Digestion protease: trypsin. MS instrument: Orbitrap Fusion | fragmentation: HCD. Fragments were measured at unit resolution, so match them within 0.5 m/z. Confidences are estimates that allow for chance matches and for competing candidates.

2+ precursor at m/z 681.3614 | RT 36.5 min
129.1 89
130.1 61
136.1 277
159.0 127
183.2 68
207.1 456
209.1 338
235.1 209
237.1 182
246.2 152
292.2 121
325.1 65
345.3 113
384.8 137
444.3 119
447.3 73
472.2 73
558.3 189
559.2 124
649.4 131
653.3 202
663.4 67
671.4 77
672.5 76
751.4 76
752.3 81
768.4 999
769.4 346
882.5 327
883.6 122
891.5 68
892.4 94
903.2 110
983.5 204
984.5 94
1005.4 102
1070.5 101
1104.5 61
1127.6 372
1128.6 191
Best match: AYGSTNPINVVRA
How sure: firm, 99%
PTMs: none
Molecular formula: C59H96N18O19
Monoisotopic mass: 1360.7099 Da
Share of listed intensity explained: 69%
Bonds covered: 10 of 12
Observed mass: 1360.708 Da
Residues the ladder does not order: A1-Y2, R12-A13
Matched peaks:
136.1,Y immonium
207.1,a_2
235.1,b_2
246.2,y_2
292.2,b_3
345.3,y_3
384.8,y_7²⁺
444.3,y_4
558.3,y_5
663.4,a_7
671.4,y_6
751.4,y_7-NH3
768.4,y_7
769.4,y_7 iso1
882.5,y_8
883.6,y_8 iso1
983.5,y_9
984.5,y_9 iso1
1070.5,y_10
1127.6,y_11
1128.6,y_11 iso1